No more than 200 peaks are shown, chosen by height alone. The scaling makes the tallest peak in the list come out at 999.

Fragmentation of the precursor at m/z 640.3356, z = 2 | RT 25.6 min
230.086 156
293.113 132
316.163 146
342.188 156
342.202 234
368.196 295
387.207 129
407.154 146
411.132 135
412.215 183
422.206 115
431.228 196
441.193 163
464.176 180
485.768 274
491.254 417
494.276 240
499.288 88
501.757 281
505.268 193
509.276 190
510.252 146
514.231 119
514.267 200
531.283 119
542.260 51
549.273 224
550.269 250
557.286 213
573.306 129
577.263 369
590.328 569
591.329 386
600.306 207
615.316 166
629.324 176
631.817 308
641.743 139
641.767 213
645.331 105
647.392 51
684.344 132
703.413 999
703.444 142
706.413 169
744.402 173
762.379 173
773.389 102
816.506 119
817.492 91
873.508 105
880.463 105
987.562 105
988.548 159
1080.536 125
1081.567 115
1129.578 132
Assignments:
y5 491.254
y6 590.328
y7 703.413
y8 816.506
y9 873.508
y10 987.562
y10²⁺ 494.276
b2 293.113
b3 407.154
b4 464.176
b5 577.263
y6-NH3 573.306
y10-NH3²⁺ 485.768
parent-NH3²⁺ 631.817
y6+i 591.329
Putative peptide: YENGILVSGATR [99%]
Molecular formula: C55H90N16O19
Calculated mass: 1278.6568 Da
Intensity explained: 40%
Bond coverage: 6 of 11
Taxon: Brucella abortus

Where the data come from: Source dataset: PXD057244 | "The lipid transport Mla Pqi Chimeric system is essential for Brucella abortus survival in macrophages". The sample analysed here came from Brucella abortus. Conditions of this sample: material: cell lysate; extract: Strep-tag affinity pull-down of MpcA (MagStrep XT beads). Proteolytic enzyme: trypsin. Acquired on timsTOF Pro.